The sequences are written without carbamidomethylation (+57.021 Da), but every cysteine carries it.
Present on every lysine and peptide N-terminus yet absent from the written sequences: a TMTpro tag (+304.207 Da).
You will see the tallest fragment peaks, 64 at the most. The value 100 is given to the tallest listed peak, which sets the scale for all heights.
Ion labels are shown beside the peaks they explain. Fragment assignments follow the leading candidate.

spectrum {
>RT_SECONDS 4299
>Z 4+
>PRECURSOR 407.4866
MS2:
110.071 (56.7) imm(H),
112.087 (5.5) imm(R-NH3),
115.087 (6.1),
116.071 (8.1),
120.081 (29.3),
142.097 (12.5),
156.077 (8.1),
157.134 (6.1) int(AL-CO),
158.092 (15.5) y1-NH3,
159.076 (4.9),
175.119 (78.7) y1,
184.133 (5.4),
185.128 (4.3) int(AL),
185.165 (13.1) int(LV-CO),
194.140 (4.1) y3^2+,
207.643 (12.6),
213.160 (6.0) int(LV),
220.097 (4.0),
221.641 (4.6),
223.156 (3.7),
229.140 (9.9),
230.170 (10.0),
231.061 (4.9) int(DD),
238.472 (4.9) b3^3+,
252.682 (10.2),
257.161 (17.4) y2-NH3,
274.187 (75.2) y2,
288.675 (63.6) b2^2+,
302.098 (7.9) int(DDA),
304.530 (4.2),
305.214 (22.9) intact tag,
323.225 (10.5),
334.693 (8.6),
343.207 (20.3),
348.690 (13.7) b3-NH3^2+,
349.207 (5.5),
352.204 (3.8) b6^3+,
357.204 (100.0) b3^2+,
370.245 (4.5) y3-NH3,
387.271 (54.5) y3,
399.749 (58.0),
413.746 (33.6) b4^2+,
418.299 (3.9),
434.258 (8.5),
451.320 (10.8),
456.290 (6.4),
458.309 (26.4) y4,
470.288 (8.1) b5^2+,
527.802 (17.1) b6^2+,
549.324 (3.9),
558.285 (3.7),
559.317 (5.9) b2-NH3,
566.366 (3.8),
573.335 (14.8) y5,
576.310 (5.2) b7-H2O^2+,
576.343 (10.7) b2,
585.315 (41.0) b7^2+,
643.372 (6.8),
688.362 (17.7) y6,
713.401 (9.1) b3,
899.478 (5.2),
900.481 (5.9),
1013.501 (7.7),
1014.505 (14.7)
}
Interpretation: RDHIIDDALVR (confidence 0.99)
Elemental formula: C64[13C]7H120N20[15N]2O21
Calculated mass: 1625.9174 Da
From protein: Ubiquitin-protein ligase E3A (UBE3A, Q05086)

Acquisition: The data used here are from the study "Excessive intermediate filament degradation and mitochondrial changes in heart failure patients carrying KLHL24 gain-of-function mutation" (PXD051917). Biological source: Homo sapiens. Peptides were produced with trypsin as the protease. MS2 spectra: HCD, acquired on Orbitrap Exploris 480.